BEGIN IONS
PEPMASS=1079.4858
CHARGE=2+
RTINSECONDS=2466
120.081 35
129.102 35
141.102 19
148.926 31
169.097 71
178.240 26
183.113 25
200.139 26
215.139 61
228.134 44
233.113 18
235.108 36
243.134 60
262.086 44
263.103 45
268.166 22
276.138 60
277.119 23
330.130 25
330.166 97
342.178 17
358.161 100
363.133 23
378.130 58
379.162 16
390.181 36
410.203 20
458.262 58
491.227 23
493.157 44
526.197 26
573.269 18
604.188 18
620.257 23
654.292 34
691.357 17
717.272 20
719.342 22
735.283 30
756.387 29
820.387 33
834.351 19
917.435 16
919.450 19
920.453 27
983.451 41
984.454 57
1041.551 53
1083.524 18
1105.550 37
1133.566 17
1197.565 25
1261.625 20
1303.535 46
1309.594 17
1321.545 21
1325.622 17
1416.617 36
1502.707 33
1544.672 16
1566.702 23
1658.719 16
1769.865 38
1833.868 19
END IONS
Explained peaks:
233.113 → y2 +AE[+14.0157]
330.166 → y3 +P
458.262 → y4 +K
719.342 → y6 +NM[+15.9949]
820.387 → y7 +T
983.451 → y8 +Y
243.134 → b2 +LE
358.161 → b3 +D
620.257 → b5 +FD
735.283 → b6 +D
834.351 → b7 +V
756.387 → y7-CH4SO
919.450 → y8-CH4SO
717.272 → b6-H2O
215.139 → a2
330.130 → DDV internal
342.178 → VQN internal
363.133 → TNM[+15.9949] internal
378.130 → DFD internal
379.162 → YTN internal
390.181 → NM[+15.9949]K internal
491.227 → TNM[+15.9949]K internal
493.157 → DFDD internal
526.197 → YTNM[+15.9949] internal
120.081 → Imm-F
Peptide: LEDFDDVQNVYTNM[+15.9949]KPAE[+14.0157] (prob. 0.85)
Elemental formula: C93H140N22O35S; Monoisotopic mass: 2156.9572 Da; Precursor error: -0.1 ppm; Source protein: Probable transcriptional regulatory protein CLI71_02675 (CLI71_02675, A0A0H5B4E8); Organism: Prevotella intermedia; Measured neutral mass: 2156.957 Da; Order not shown by the fragments: L1-E2, F4-D5, Q8-V10, N13-M14, A17-E18

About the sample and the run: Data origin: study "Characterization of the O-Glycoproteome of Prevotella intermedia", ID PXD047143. The sample was obtained from Prevotella intermedia ATCC 25611 = DSM 20706. Experimental condition: strain: ATCC 25611. Proteolytic enzyme: trypsin. For these measurements the instrument was Orbitrap Fusion Lumos and fragmentation was done by HCD.